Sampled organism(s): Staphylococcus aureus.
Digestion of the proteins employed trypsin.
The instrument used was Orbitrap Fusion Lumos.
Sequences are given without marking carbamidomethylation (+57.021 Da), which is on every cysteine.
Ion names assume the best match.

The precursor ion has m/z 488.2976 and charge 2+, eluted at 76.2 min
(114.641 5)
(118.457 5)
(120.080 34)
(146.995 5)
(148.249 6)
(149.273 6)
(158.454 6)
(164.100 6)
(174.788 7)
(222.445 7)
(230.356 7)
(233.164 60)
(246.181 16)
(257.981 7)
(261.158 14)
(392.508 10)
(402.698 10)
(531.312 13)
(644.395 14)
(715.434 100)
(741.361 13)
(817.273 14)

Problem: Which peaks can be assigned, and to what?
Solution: 715.434 y7, 233.164 a2, 120.080 imm(F), 246.181 y2, 261.158 b2, 644.395 y6, 531.312 y5

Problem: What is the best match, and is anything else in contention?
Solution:
- FIALGLDVK (99%)

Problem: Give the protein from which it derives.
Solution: Peptidase M20 dimerisation domain-containing protein (QU38_09375, A0AA40JNG5), residues 35 to 43; number of other genes with the same peptide: 6.

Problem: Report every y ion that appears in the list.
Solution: y2, y5, y6 and y7.